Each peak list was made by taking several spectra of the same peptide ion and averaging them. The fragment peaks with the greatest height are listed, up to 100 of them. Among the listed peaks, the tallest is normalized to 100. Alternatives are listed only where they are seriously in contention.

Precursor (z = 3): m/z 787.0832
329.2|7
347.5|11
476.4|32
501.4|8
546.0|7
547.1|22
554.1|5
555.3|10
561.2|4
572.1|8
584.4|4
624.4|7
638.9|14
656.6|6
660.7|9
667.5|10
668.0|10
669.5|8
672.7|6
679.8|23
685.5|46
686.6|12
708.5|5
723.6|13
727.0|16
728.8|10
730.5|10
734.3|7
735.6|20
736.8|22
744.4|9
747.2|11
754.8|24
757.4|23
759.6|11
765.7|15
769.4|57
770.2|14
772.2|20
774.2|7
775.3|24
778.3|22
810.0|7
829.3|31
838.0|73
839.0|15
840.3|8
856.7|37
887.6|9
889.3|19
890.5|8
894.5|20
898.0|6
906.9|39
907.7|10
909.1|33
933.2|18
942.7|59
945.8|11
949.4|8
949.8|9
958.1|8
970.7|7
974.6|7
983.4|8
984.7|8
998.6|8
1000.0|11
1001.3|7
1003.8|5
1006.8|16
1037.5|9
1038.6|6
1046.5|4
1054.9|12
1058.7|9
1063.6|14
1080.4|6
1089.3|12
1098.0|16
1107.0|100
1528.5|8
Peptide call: SSLNVAISDNDQILTQLAELSK (very strong)
Mods: none; Elemental formula: C100H171N27O38; Residues whose order the peaks leave open: S1-A6, D11-L14, T15-L17
Fragment annotation:
ion	m/z
b21(2+)	1107.0
y15(2+)	838.0
b18(2+)	942.7
b7	685.5
b17(2+)	906.9
y4	476.4
y12(2+) or b13(2+)	679.8
y5	547.1
y13(2+)	736.8
b14(2+)	735.6
b8	772.2
y16(2+)	894.5
y8	889.3
b21-H2O(2+)	1098.0
b19(2+)	1006.8
b20(2+)	1063.6
b7+i	686.6
b10-H2O	983.4
b6	572.1
y3-H2O	329.2
b10	1001.3
b17-H2O(2+)	898.0
b6-H2O	554.1

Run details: organism=Schizosaccharomyces pombe. Fragmentation type: CID. Expect fragment mass errors of up to 0.5 m/z.